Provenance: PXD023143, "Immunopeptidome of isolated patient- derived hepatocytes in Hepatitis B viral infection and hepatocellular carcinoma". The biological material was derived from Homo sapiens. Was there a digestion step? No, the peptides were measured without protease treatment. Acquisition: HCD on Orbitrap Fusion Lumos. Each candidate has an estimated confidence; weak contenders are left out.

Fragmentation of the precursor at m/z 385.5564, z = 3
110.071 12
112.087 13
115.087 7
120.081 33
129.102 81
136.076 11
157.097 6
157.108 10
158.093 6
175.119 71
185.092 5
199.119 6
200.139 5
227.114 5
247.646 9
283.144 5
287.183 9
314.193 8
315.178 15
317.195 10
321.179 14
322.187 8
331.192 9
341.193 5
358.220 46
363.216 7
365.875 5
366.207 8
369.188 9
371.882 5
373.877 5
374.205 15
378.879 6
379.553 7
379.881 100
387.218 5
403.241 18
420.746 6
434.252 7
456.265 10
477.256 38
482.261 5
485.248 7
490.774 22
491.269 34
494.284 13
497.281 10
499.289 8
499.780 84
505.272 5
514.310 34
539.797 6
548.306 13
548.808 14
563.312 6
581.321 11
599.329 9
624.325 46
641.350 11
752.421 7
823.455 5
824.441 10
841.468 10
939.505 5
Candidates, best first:
1) RSAAKFYRR: 99%
Calculated mass: 1153.6469 Da
Cleavages seen: 7 of 8
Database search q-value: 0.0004
Neutral mass: 1153.647 Da
Interpreted peaks:
- imm. R-NH3, 112.087
- imm. F, 120.081
- imm. Y, 136.076
- y1-H2O, 157.108
- b3²⁺, 158.093
- y1, 175.119
- int(AK), 200.139
- b2-NH3, 227.114
- y3²⁺, 247.646
- a3, 287.183
- y2-NH3, 314.193
- b3, 315.178
- y4²⁺, 321.179
- b6-H2O²⁺, 322.187
- b6²⁺, 331.192
- b4-NH3, 369.188
- p-H2O³⁺, 379.553
- p-NH3³⁺, 379.881
- y6²⁺, 420.746
- y7²⁺, 456.265
- y3-NH3, 477.256
- b8-NH3²⁺, 482.261
- b8²⁺, 490.774
- y8-NH3²⁺, 491.269
- y3, 494.284
- b5-NH3, 497.281
- y8²⁺, 499.780
- b5, 514.310
- y4-NH3, 624.325
- y4, 641.350
- y5-NH3, 752.421
- y6-NH3, 823.455
- b7, 824.441